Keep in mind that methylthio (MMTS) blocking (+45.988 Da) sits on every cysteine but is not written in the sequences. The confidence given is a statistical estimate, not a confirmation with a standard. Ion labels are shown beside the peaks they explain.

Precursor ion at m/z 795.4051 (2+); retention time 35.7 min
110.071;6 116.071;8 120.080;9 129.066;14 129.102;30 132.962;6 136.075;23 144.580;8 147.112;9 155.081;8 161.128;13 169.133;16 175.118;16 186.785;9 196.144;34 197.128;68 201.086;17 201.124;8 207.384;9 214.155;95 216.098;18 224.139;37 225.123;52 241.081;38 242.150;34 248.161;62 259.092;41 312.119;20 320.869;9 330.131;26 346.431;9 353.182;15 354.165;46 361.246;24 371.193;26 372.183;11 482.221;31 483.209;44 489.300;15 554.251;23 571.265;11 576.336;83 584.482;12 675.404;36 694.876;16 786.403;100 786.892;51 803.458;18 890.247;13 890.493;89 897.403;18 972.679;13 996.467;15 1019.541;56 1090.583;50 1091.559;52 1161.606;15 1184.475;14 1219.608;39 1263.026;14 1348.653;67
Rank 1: no confident match

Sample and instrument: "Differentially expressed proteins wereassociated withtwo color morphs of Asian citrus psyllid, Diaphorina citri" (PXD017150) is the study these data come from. Species: Diaphorina citri. Proteolysis was carried out with trypsin. Source instrument: Q Exactive.